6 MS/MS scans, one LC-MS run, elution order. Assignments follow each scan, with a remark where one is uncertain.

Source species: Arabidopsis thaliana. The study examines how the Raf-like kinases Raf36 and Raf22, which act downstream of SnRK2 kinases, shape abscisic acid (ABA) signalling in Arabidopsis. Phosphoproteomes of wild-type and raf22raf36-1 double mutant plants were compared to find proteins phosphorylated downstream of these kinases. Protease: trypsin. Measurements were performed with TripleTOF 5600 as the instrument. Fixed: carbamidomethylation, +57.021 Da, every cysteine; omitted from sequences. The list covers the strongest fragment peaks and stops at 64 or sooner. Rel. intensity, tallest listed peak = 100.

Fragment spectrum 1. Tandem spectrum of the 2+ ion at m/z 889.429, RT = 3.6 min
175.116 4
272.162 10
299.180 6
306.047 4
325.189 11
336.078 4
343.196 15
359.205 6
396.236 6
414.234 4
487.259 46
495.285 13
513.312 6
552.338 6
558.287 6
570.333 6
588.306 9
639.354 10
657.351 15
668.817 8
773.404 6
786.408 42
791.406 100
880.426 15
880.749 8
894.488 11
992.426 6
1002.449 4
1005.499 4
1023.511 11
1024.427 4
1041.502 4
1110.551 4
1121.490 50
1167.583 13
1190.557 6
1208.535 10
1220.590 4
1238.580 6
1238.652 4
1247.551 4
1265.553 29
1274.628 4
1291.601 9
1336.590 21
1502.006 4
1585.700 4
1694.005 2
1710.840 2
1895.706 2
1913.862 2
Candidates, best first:
#1 TVAAVAGSPGT(ph)PTTPGSAR	99%
PTMs: phosphorylation on T11
Calculated monoisotopic mass: 1776.8407 Da
Precursor neutral mass: 1776.843 Da
Assigned peaks:
175.116	y1
487.259	y5
588.306	y6
786.408	y8
1024.427	y10
1121.490	y11
1208.535	y12
1265.553	y13
1336.590	y14
272.162	b3
343.196	b4
513.312	b6
570.333	b7
657.351	b8
992.426	b11
1190.557	b13
1291.601	b14
1023.511	y11-H3PO4
1110.551	y12-H3PO4
1167.583	y13-H3PO4
1247.551	y13-H2O
325.189	b4-H2O
495.285	b6-H2O
639.354	b8-H2O
1585.700	b18-H2O
880.426	precursor-H2O++

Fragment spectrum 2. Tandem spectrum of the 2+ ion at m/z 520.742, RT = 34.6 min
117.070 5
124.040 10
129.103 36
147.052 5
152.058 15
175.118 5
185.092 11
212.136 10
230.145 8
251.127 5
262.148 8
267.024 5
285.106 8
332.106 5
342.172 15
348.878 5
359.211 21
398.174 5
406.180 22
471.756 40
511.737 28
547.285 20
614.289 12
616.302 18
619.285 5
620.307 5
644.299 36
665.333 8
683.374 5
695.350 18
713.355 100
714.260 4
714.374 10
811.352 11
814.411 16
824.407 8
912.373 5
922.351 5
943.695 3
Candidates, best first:
#1 KTPS(ph)STPSR	90%
PTMs: phosphorylation on S4
Calculated monoisotopic mass: 1039.4699 Da
Precursor neutral mass: 1039.469 Da
Assigned peaks:
175.118	y1
262.148	y2
359.211	y3
547.285	y5
912.373	y8
230.145	b2
342.172	y3-NH3
616.302	y6-H3PO4
713.355	y7-H3PO4
814.411	y8-H3PO4
212.136	b2-H2O
471.756	precursor-H3PO4++
511.737	precursor-H2O++
185.092	int PS

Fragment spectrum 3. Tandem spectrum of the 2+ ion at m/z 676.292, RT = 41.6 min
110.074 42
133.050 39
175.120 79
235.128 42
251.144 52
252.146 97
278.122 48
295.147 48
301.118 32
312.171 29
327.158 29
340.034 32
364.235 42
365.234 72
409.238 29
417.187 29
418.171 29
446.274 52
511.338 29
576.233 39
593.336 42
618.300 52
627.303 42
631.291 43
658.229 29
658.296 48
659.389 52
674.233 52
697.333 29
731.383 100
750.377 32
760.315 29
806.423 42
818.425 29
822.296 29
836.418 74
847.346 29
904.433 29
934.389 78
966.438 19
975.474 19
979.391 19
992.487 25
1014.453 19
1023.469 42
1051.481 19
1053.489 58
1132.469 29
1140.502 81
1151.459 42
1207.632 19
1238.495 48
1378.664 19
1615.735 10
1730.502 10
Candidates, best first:
#1 LSGCS(ph)SSFSLAR	50%
#2 LSGCSS(ph)SFSLAR	40%
#3 LSGCSSS(ph)FSLAR	10%
Localization is not certain.
Precursor neutral mass: 1350.569 Da
Assigned peaks, taking the likeliest candidate:
175.120	y1
446.274	y4
593.336	y5
934.389	y8
1151.459	y10
576.233	y10++
1238.495	y11
418.171	b4
750.377	y7-NH3
836.418	y8-H3PO4
1053.489	y10-H3PO4
1140.502	y11-H3PO4
627.303	precursor-H3PO4++

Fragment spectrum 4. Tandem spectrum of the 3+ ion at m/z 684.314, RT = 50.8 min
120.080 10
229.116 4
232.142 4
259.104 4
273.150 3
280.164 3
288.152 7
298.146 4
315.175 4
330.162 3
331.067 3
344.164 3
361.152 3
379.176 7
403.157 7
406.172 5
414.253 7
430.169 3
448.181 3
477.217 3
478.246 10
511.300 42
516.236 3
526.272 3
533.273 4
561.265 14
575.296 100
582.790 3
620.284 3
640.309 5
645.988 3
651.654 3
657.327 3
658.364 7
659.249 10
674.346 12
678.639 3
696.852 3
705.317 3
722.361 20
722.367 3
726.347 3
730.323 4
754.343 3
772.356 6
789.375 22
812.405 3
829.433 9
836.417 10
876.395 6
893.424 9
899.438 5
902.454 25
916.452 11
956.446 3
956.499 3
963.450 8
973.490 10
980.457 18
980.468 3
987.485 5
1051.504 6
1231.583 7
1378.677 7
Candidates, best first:
#1 S(ph)YTNLLDLASGNFPVM(ox)GR	90%
#2 SYT(ph)NLLDLASGNFPVM(ox)GR	10%
Localization is not certain.
PTMs: phosphorylation on S1 and oxidation on M16
Calculated monoisotopic mass: 2049.9231 Da
Precursor neutral mass: 2049.920 Da
Assigned peaks, taking the likeliest candidate:
232.142	y2
379.176	y3
478.246	y4
575.296	y5
288.152	y5++
722.367	y6
836.417	y7
893.424	y8
980.457	y9
1051.504	y10
582.790	y11++
640.309	y12++
696.852	y13++
331.067	b2
659.249	b5
511.300	y5-CH4SO
658.364	y6-CH4SO
829.433	y8-CH4SO
876.395	y8-NH3
963.450	y9-NH3
448.181	b4-H3PO4
561.265	b5-H3PO4
674.346	b6-H3PO4
789.375	b7-H3PO4
902.454	b8-H3PO4
973.490	b9-H3PO4
1231.583	b12-H3PO4
1378.677	b13-H3PO4
651.654	precursor-H3PO4+++
678.639	precursor-NH3+++
229.116	int LD
259.104	int SGN
344.164	int PVM(ox)
406.172	int SGNF
120.080	imm F

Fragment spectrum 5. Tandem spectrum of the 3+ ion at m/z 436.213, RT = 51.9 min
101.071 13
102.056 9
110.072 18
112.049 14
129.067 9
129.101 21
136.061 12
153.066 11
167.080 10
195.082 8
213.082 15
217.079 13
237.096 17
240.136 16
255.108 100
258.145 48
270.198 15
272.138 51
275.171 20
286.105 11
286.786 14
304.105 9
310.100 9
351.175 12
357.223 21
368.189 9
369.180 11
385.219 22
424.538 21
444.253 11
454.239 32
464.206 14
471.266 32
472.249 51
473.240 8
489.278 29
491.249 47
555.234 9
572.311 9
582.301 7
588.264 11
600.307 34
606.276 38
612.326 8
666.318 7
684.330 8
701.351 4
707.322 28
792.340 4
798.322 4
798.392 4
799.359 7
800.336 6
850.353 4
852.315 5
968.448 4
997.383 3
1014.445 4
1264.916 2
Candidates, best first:
#1 DRLSQTDSEQK	99%
PTMs: none
Calculated monoisotopic mass: 1305.6161 Da
Precursor neutral mass: 1305.617 Da
Assigned peaks:
275.171	y2
491.249	y4
606.276	y5
707.322	y6
272.138	b2
385.219	b3
472.249	b4
600.307	b5
701.351	b6
129.101	y1-H2O
258.145	y2-NH3
473.240	y4-H2O
588.264	y5-H2O
255.108	b2-NH3
368.189	b3-NH3
454.239	b4-H2O
582.301	b5-H2O
684.330	b6-NH3
799.359	b7-NH3
1014.445	b9-H2O
357.223	a3
444.253	a4
572.311	a5
217.079	int TD
101.071	imm Q
102.056	imm E

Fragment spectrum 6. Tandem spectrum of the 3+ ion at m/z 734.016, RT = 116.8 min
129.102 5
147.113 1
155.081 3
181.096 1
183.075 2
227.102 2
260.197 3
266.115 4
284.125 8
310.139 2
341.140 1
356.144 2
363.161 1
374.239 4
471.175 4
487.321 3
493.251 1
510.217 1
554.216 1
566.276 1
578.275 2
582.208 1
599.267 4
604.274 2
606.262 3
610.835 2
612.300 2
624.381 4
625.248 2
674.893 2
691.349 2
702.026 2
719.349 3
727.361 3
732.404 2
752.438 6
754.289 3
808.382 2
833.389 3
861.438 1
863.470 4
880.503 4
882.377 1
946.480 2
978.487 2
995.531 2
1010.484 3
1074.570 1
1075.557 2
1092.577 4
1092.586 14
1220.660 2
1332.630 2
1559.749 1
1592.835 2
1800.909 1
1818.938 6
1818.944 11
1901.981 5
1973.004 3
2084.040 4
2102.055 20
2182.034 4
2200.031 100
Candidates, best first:
#1 (ac)-SAT(ph)PEEDKKPDQGAHINLK	50%
#2 (ac)-S(ph)ATPEEDKKPDQGAHINLK	45%
Localization is not certain.
Precursor neutral mass: 2199.026 Da
Assigned peaks, taking the likeliest candidate:
147.113	y1
260.197	y2
374.239	y3
487.321	y4
624.381	y5
752.438	y7
880.503	y8
995.531	y9
1092.577	y10
1220.660	y11
610.835	y11++
674.893	y12++
732.404	y13++
1592.835	y14
861.438	y15++
1818.938	y16
129.102	y1-H2O
863.470	y8-NH3
978.487	y9-NH3
1074.570	y10-H2O
1075.557	y10-NH3
1800.909	y16-H2O
1901.981	y17-H3PO4
1973.004	y18-H3PO4
183.075	b2-H2O
284.125	b3-H3PO4
510.217	b5-H3PO4
754.289	b7-H3PO4
882.377	b8-H3PO4
1010.484	b9-H3PO4
808.382	b15-H3PO4++
2200.031	precursor
356.144	int PEE
471.175	int PEED
599.267	int PEEDK
606.262	int PDQGAH
727.361	int PEEDKK